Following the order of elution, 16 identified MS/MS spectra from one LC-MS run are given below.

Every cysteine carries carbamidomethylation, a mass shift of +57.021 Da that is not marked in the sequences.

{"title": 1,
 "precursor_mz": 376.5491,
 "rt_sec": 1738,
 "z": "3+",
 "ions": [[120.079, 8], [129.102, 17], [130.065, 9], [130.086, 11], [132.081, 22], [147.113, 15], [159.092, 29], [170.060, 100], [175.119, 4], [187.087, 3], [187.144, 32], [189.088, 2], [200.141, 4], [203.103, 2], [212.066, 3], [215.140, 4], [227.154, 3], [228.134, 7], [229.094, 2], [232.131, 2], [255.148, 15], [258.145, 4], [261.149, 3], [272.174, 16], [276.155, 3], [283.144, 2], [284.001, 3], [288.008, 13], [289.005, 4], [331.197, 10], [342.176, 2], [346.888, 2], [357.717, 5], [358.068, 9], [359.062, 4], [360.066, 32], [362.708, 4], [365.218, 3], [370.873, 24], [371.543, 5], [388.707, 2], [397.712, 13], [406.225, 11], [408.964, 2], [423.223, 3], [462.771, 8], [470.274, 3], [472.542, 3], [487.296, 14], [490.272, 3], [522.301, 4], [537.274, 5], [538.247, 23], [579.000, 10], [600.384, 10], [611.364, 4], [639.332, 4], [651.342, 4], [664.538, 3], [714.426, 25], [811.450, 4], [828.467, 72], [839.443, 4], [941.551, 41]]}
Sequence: WINNLRPSK
Estimated probability: 99%
Competing matches: n/a
What each peak is:
129.102 y1-H2O+
130.086 y1-NH3+
147.113 y1+
159.092 imm(W)
200.141 internal IN-CO
228.134 internal IN
229.094 internal NN
272.174 a2+
331.197 y3+
342.176 internal INN
357.717 y6++
370.873 prec-NH3+++
406.225 y7-NH3++
462.771 y8-NH3++
470.274 y4-NH3+
487.296 y4+
600.384 y5+
714.426 y6+
811.450 y7-NH3+
828.467 y7+
941.551 y8+

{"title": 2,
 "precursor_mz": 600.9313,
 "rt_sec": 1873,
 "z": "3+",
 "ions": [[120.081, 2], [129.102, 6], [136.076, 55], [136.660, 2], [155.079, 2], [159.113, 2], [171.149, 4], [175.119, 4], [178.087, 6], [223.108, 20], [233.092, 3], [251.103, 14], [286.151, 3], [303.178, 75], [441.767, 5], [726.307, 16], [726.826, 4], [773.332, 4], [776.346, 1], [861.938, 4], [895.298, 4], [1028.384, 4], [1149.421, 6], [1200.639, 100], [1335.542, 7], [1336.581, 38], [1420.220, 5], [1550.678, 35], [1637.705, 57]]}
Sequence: YSVDNFNEREEDQR
Estimated probability: 90%
Competing matches: n/a
What each peak is:
120.081 imm(F)
136.076 imm(Y)
175.119 y1+
223.108 a2+
233.092 b2-H2O+
251.103 b2+
286.151 y2-NH3+
303.178 y2+
726.307 b6+
1336.581 y10+
1550.678 y12+
1637.705 y13+

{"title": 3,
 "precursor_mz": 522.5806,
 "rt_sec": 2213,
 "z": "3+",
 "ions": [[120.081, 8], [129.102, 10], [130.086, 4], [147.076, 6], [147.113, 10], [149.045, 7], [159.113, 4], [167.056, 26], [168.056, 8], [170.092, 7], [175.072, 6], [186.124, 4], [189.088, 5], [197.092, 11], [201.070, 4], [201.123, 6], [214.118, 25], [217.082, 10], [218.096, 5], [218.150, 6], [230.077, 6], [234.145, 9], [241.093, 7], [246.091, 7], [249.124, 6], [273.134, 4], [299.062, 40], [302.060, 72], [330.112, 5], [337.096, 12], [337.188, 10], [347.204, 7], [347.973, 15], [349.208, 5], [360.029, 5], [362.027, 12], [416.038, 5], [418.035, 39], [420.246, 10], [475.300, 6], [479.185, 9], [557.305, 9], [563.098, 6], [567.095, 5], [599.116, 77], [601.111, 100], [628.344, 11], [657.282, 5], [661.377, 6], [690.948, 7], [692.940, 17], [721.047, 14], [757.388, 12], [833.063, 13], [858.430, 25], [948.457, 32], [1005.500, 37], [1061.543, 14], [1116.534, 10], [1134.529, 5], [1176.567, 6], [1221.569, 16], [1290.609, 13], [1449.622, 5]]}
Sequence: VNMSEFTEAHSVSK
Estimated probability: 99%
Competing matches: n/a
What each peak is:
120.081 imm(F)
129.102 y1-H2O+
130.086 y1-NH3+
147.113 y1+
186.124 a2+
197.092 b2-NH3+
214.118 b2+
234.145 y2+
420.246 y4+
557.305 y5+
628.344 y6+
757.388 y7+
858.430 y8+
1005.500 y9+
1116.534 y10-H2O+
1221.569 y11+
1449.622 y13-NH3+

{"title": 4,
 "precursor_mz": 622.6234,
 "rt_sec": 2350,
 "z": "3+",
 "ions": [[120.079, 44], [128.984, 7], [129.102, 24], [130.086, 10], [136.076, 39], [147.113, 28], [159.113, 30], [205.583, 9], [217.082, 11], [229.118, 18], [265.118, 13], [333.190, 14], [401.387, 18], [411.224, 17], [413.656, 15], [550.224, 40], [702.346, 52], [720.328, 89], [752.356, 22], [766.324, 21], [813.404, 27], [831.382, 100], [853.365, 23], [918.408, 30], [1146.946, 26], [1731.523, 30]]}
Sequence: YRDDAVESVEYQTYK
Estimated probability: 90%
Competing matches: n/a
What each peak is:
129.102 y1-H2O+
130.086 y1-NH3+
136.076 imm(Y)
147.113 y1+
217.082 internal ES
229.118 internal VE
265.118 internal TY
411.224 y3+
550.224 b4+
702.346 y5+
720.328 b6+
831.382 y6+

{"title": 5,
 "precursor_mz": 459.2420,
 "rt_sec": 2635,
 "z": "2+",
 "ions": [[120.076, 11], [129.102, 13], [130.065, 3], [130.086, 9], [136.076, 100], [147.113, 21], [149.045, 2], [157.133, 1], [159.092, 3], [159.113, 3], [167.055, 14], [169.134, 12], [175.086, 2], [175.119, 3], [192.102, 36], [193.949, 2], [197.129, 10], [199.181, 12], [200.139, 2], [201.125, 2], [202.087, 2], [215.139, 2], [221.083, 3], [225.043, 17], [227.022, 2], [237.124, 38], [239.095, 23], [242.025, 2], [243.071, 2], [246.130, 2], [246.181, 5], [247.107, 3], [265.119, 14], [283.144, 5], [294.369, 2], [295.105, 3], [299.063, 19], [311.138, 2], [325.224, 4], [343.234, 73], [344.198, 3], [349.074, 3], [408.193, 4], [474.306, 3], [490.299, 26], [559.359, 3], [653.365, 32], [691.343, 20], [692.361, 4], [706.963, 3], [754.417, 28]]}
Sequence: YTYFPVK
Estimated probability: 99%
Competing matches: n/a
What each peak is:
129.102 y1-H2O+
130.086 y1-NH3+
136.076 imm(Y)
147.113 y1+
169.134 internal PV-CO
197.129 internal PV
237.124 a2+
246.181 y2+
247.107 b2-H2O+
265.119 b2+
283.144 internal YF-CO
311.138 internal YF
325.224 y3-H2O+
343.234 y3+
344.198 internal FPV
408.193 internal YFP
490.299 y4+
653.365 y5+
754.417 y6+

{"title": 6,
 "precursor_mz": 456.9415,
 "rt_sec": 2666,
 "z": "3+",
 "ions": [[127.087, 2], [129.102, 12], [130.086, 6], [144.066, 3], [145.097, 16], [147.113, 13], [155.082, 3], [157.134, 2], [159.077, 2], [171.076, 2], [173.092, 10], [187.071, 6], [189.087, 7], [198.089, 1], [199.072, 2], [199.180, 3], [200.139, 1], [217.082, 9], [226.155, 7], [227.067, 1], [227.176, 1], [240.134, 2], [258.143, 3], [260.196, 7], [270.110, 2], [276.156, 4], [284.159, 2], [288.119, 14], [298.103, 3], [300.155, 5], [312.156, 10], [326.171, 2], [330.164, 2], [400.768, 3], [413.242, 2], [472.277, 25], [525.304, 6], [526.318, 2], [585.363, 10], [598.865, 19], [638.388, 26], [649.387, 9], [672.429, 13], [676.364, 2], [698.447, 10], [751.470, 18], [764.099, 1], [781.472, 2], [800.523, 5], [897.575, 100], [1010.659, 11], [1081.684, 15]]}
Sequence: ATDALPKGELLIK
Estimated probability: 99%
Competing matches: n/a
What each peak is:
129.102 y1-H2O+
130.086 y1-NH3+
145.097 a2+
147.113 y1+
155.082 b2-H2O+
159.077 internal DA-CO
173.092 b2+
187.071 internal DA
199.180 internal LL-CO
226.155 internal PK
227.176 internal LL
260.196 y2+
270.110 b3-H2O+
288.119 b3+
300.155 internal DAL
400.768 y7++
413.242 internal GELL
525.304 internal PKGEL
598.865 y11++
638.388 internal PKGELL
649.387 y12++
672.429 y6+
800.523 y7+
897.575 y8+
1010.659 y9+
Probably mixed in: DTLIPVEK (2+, m/z 457.76): b2+ 217.082, y2+ 276.156, b3+ 330.164, y4+ 472.277, y5+ 585.363, y6+ 698.447

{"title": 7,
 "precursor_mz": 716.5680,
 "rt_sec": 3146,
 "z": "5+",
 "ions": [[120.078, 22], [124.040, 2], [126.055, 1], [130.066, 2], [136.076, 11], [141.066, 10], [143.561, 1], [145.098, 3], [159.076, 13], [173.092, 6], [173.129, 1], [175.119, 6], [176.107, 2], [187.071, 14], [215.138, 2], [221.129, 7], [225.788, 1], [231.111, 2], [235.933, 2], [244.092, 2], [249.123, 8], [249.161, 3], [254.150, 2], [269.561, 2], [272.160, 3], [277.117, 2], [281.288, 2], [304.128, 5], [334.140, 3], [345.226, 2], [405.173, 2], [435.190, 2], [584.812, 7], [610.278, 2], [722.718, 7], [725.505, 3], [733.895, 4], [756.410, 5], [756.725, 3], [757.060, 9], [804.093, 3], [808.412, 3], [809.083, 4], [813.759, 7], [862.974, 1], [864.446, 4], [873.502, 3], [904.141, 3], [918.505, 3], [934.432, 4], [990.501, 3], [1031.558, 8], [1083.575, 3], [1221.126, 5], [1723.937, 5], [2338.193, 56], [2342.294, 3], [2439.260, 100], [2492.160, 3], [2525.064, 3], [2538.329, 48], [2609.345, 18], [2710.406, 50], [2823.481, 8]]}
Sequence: GEFTGTYITAVTATSNEIKESPLHGTQNTINKR
Estimated probability: 99%
Competing matches: n/a
What each peak is:
120.078 imm(F)
136.076 imm(Y)
145.098 internal TA-CO
159.076 a2+
173.092 internal TA
175.119 y1+
187.071 b2+
215.138 internal IT
221.129 internal FT-CO
231.111 internal FT-H2O
244.092 internal NE
249.123 internal FT
254.150 internal TAV-H2O
272.160 internal TAV
277.117 internal EF
334.140 b3+
435.190 b4+
584.812 y10++
722.718 y19+++
813.759 y22+++
873.502 y7+
904.141 y25+++
918.505 y16++
1031.558 y9+
1083.575 y19++
2338.193 y21+
2439.260 y22+
2538.329 y23+
2609.345 y24+
2710.406 y25+
2823.481 y26+

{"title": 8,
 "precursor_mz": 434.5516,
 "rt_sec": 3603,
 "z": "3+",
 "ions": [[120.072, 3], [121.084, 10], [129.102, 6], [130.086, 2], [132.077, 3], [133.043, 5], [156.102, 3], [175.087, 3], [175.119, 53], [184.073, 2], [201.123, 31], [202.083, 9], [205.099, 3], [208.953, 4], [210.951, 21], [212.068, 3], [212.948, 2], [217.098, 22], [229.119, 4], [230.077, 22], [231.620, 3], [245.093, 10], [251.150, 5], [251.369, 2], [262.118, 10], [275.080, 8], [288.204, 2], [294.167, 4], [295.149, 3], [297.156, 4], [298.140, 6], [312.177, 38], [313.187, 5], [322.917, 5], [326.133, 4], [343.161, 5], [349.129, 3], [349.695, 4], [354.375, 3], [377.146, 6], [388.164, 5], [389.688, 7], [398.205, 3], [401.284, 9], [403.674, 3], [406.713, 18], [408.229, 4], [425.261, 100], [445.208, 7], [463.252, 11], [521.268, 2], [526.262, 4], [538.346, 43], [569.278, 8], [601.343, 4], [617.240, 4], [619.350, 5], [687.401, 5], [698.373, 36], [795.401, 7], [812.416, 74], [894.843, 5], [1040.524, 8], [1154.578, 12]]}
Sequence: FNDINCILHR
Estimated probability: 99%
Competing matches: n/a
What each peak is:
133.043 imm(C(cam))
175.119 y1+
201.123 internal DI-CO
202.083 internal ND-CO
229.119 internal DI
230.077 internal ND
245.093 b2-NH3+
251.150 internal LH
262.118 b2+
275.080 internal NC
294.167 y2-H2O+
295.149 y2-NH3+
312.177 y2+
343.161 internal NDI
349.695 y5++
377.146 b3+
388.164 internal INC
398.205 y6-NH3++
406.713 y6++
408.229 y3-NH3+
425.261 y3+
463.252 y7++
538.346 y4+
569.278 y9-NH3++
698.373 y5+
795.401 y6-NH3+
812.416 y6+
1040.524 y8+
1154.578 y9+

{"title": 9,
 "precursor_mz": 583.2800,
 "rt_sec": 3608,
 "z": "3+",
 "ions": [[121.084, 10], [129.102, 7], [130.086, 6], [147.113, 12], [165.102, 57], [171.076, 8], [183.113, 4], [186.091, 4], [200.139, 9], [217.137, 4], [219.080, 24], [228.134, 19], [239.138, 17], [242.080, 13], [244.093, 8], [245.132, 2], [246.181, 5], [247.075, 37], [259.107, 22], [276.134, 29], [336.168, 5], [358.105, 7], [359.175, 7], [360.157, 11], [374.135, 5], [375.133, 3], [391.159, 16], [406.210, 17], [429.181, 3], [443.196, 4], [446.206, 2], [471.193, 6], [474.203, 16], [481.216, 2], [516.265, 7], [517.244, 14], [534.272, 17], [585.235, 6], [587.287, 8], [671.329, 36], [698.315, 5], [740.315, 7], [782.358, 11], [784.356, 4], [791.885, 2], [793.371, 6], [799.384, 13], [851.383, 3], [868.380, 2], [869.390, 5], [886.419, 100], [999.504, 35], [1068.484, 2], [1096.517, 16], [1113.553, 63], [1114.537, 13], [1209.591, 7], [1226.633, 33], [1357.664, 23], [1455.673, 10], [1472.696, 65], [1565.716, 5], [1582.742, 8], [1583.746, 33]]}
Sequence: FQDMLNISQHQCVK
Estimated probability: 99%
Competing matches: n/a
What each peak is:
129.102 y1-H2O+
130.086 y1-NH3+
147.113 y1+
200.139 internal LN-CO
217.137 internal ML-CO
219.080 internal DM-CO
228.134 internal LN
244.093 internal QD
245.132 internal ML
246.181 y2+
247.075 internal DM
259.107 b2-NH3+
276.134 b2+
336.168 y5++
359.175 internal MLN
360.157 internal DML
374.135 b3-NH3+
375.133 internal QDM
391.159 b3+
406.210 y3+
474.203 internal DMLN
481.216 internal SQHQ
517.244 y4-NH3+
534.272 y4+
671.329 y5+
782.358 y6-NH3+
791.885 y13-H2O++
799.384 y6+
869.390 y7-NH3+
886.419 y7+
999.504 y8+
1096.517 y9-NH3+
1113.553 y9+
1209.591 y10-NH3+
1226.633 y10+
1357.664 y11+
1455.673 y12-NH3+
1472.696 y12+
1582.742 y13-H2O+
1583.746 y13-NH3+

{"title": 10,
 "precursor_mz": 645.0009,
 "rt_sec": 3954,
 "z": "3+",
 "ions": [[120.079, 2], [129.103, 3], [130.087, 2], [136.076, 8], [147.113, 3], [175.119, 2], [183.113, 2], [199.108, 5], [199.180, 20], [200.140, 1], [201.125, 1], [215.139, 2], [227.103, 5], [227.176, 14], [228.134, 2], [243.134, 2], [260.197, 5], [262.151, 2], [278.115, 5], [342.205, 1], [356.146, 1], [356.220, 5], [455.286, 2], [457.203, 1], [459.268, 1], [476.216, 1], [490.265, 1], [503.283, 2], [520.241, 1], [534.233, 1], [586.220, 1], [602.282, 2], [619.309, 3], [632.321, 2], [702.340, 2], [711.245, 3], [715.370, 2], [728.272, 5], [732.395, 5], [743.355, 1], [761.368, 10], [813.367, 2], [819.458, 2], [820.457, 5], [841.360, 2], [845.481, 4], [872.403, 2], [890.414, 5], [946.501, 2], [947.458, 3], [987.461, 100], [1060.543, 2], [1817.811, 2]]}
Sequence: LLEVYNLTPEEENELK
Estimated probability: 99%
Competing matches: n/a
What each peak is:
129.103 y1-H2O+
130.087 y1-NH3+
136.076 imm(Y)
147.113 y1+
199.108 internal TP
199.180 a2+
200.140 internal NL-CO
215.139 internal LT
227.103 internal PE
227.176 b2+
228.134 internal NL
243.134 internal LE
260.197 y2+
278.115 internal YN
342.205 internal LEV
356.146 internal PEE
356.220 b3+
455.286 b4+
490.265 internal VYNL
503.283 y4+
632.321 y5+
715.370 b6-NH3+
728.272 internal PEEENE
732.395 b6+
743.355 y6-H2O+
761.368 y6+
845.481 b7+
872.403 y7-H2O+
890.414 y7+
987.461 y8+

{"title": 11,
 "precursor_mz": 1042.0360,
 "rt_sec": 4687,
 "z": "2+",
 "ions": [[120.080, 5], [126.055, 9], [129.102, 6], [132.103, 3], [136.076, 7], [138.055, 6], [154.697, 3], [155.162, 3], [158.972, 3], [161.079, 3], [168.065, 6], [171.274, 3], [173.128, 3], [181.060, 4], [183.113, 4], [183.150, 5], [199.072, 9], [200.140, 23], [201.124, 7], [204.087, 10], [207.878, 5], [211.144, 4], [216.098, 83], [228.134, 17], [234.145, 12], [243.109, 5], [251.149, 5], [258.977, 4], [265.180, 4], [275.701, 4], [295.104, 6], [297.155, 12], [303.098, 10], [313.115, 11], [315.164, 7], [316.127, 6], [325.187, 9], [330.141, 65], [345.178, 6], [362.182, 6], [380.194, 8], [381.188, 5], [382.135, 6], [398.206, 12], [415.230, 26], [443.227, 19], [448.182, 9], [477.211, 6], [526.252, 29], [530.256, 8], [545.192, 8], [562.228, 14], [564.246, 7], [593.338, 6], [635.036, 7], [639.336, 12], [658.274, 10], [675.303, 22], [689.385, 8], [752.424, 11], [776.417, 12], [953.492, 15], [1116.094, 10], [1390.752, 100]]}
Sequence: SQNISYPININSIIYESK
Estimated probability: 99%
Competing matches: n/a
What each peak is:
129.102 y1-H2O+
136.076 imm(Y)
173.128 internal IS-CO
183.113 internal IS-H2O
183.150 internal PI-CO
199.072 b2-NH3+
200.140 internal NI-CO
201.124 internal IS
211.144 internal PI
216.098 b2+
228.134 internal NI
234.145 y2+
243.109 internal QN
297.155 internal NIS-H2O
313.115 b3-NH3+
315.164 internal NIS
325.187 internal PIN
330.141 b3+
345.178 y3-H2O+
415.230 a4+
443.227 b4+
526.252 y4+
530.256 b5+
639.336 y5+
675.303 b6-H2O+
752.424 y6+
953.492 y8+
1390.752 y12+

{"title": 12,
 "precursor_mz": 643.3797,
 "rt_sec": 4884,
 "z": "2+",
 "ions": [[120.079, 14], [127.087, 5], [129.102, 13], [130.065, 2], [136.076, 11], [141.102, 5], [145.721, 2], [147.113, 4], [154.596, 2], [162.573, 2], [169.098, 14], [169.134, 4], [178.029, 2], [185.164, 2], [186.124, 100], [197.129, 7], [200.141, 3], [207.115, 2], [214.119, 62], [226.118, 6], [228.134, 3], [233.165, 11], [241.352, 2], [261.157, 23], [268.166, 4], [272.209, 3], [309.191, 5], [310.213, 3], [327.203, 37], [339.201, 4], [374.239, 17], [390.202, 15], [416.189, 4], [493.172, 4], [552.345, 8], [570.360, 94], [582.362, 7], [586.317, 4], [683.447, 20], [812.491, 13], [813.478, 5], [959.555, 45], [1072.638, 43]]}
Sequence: NVLFEIPVLNK
Estimated probability: 99%
Competing matches: n/a
What each peak is:
120.079 imm(F)
129.102 y1-H2O+
147.113 y1+
169.134 internal PV-CO
186.124 a2+
197.129 internal PV
200.141 internal LN-CO
214.119 b2+
228.134 internal LN
261.157 y2+
309.191 b3-H2O+
310.213 internal IPV
327.203 b3+
374.239 y3+
390.202 internal LFE
570.360 y5+
683.447 y6+
812.491 y7+
959.555 y8+
1072.638 y9+

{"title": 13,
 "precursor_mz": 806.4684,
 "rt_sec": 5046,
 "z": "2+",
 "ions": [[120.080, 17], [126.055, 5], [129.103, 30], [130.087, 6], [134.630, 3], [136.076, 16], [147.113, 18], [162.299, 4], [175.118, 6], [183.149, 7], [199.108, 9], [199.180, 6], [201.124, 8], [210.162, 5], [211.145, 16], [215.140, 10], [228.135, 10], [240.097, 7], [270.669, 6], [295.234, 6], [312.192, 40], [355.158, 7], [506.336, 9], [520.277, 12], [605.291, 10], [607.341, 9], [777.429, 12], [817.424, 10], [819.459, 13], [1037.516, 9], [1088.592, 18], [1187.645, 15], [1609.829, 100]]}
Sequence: TPLIVLDNIIGQTSK
Estimated probability: 90%
Competing matches: n/a
What each peak is:
129.103 y1-H2O+
130.087 y1-NH3+
147.113 y1+
199.108 b2+
312.192 b3+
506.336 b5-H2O+
520.277 y5+
1088.592 y10+
1187.645 y11+

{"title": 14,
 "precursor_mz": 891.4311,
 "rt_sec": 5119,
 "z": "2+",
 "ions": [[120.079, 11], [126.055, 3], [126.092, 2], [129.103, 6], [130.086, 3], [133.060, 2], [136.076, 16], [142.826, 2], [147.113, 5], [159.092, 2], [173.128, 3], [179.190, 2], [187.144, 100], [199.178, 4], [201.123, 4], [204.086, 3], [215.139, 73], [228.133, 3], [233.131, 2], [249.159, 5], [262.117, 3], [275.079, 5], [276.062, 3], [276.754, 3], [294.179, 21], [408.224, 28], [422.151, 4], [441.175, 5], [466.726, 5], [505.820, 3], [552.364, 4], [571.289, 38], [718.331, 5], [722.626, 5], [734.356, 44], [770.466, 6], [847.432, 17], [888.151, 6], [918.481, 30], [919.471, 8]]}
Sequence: TLLDCNFALYYNFK
Estimated probability: 99%
Competing matches: n/a
What each peak is:
120.079 imm(F)
129.103 y1-H2O+
130.086 y1-NH3+
136.076 imm(Y)
147.113 y1+
187.144 a2+
215.139 b2+
262.117 internal NF
275.079 internal CN
294.179 y2+
408.224 y3+
422.151 internal CNF
441.175 internal YYN
571.289 y4+
734.356 y5+
847.432 y6+
918.481 y7+

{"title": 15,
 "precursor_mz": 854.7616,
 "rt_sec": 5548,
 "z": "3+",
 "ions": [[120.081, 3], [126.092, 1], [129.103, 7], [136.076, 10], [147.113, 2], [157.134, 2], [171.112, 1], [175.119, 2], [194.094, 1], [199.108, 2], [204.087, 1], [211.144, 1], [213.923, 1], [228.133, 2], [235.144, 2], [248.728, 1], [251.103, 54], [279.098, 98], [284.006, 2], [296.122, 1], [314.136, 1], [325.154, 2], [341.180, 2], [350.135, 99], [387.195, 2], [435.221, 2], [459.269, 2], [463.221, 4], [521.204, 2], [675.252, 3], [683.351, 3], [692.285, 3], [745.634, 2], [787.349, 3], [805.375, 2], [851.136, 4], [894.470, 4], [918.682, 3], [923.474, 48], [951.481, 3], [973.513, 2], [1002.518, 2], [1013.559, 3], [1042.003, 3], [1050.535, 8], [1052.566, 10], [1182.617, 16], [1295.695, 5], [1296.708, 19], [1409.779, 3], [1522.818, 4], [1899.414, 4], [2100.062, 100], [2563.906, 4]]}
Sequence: DYAIPTDTYNILMKPYNFLNR
Estimated probability: 90%
Competing matches: n/a
What each peak is:
120.081 imm(F)
136.076 imm(Y)
171.112 internal PT-CO
175.119 y1+
199.108 internal PT
211.144 internal IP
228.133 internal NI
251.103 a2+
279.098 b2+
296.122 internal PTD-H2O
314.136 internal PTD
350.135 b3+
435.221 a4+
463.221 b4+
692.285 internal PTDTYN
923.474 y7+
951.481 y15++
1050.535 y17++
1182.617 y9+
1295.695 y10+
1522.818 y12+
2100.062 y17+

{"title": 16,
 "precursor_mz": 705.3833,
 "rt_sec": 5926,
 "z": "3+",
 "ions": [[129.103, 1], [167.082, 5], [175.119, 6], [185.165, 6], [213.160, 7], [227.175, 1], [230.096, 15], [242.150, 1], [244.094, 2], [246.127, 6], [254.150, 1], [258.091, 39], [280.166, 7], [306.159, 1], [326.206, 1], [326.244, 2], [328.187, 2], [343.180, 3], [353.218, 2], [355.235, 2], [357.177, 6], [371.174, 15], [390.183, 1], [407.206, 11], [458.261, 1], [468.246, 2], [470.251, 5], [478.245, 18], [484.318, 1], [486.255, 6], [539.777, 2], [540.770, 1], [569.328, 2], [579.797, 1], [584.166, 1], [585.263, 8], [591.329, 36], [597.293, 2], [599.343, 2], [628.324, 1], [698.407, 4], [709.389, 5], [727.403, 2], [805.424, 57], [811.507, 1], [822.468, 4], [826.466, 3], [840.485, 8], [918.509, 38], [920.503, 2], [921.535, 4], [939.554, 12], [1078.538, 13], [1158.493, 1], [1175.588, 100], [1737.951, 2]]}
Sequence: VLLQDLTGVPCIVDLATMR
Estimated probability: 99%
Competing matches: n/a
What each peak is:
175.119 y1+
185.165 a2+
213.160 b2+
227.175 internal LL
230.096 internal PC-CO
242.150 internal LQ
244.094 internal QD
254.150 internal GVP
258.091 internal PC
306.159 y2+
326.244 b3+
328.187 internal IVD
355.235 internal LLQ
357.177 internal LQD
371.174 internal PCI
390.183 y3-NH3+
407.206 y3+
478.245 y4+
539.777 y9++
569.328 b5+
591.329 y5+
805.424 y7+
822.468 b8-H2O+
840.485 b8+
918.509 y8+
921.535 b9-H2O+
939.554 b9+
1078.538 y9+
1175.588 y10+

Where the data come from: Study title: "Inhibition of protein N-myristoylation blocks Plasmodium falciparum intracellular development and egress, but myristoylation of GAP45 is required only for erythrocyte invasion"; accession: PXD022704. Species of origin: Plasmodium falciparum 3D7. The study tests how inhibiting N-myristoyltransferase with IMP-1002 during schizogony affects protein myristoylation in synchronized blood-stage Plasmodium falciparum. Parasites were metabolically labelled with the myristic acid analogue YnMyr for 11 hours (34 to 45 hours post-invasion) in the presence of IMP-1002 or DMSO. Labelled proteins were click-tagged, enriched on neutravidin and quantified label-free, with 3 biological replicates each injected 3 times. Recorded for this sample: strain: 3D7; material: schizont-stage parasites (saponin-lysed infected erythrocytes); treatment: vehicle (DMSO); time: 11 hours labelling, 34 to 45 hours post-invasion; medium: RPMI 1640 with Albumax II; extract: YnMyr-labelled proteins, neutravidin enriched. The digestion used trypsin. Tandem mass spectra were obtained on Q Exactive.